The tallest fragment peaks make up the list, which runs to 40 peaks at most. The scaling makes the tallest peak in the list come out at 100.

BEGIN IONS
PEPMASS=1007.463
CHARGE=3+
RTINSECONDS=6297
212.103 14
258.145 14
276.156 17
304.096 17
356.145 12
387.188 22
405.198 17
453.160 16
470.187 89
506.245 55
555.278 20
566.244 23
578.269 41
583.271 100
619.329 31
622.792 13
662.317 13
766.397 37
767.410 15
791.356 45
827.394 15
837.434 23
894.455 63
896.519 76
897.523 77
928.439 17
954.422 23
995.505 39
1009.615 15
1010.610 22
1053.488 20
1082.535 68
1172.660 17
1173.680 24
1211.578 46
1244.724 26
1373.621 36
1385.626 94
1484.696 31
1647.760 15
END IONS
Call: NPEEIPFTSTGAEYVC[Propionamide]ESTGAFLTEEK
ID confidence: 0.90
Elemental formula: C132H198N30O49S
Theoretical neutral mass: 3019.3645 Da
Bonds covered: 18 of 26
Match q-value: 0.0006
Species: Ectocarpus siliculosus
Order not shown by the fragments: N1-P2, P6-F7, S9-E13, E26-K27
Ion assignments: y(2) at 276.156 | y(3) at 405.198 | y(4) at 506.245 | y(5) at 619.329 | y(6) at 766.397 | y(7) at 837.434 | y(8) at 894.455 | y(9) at 995.505 | y(10) at 1082.535 | y(11) at 1211.578 | y(12) at 1385.626 | y(13) at 1484.696 | y(14) at 1647.760 | b(2) at 212.103 | b(4) at 470.187 | b(5) at 583.271 | b(7) at 827.394 | b(8) at 928.439 | b(13) at 1373.621 | y(2)-H2O at 258.145 | y(3)-H2O at 387.188 | b(4)-NH3 at 453.160 | b(5)-NH3 at 566.244 | b(6)-H2O at 662.317 | a(5) at 555.278 | int(C[Propionamide]E) at 304.096 | int(PEE) at 356.145

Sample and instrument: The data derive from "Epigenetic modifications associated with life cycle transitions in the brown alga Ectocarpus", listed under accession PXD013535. Sample source (organism): Ectocarpus siliculosus. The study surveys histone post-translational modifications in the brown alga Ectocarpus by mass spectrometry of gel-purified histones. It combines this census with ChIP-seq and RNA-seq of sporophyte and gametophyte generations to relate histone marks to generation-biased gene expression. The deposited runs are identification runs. Recorded for this sample: strain: Ec32; material: histones from isolated nuclei; extract: acid-extracted histones, SDS-PAGE gel band, protease digest. Proteolytic enzyme: trypsin. The fragmentation method was HCD, and the measurements were made on Q Exactive HF-X.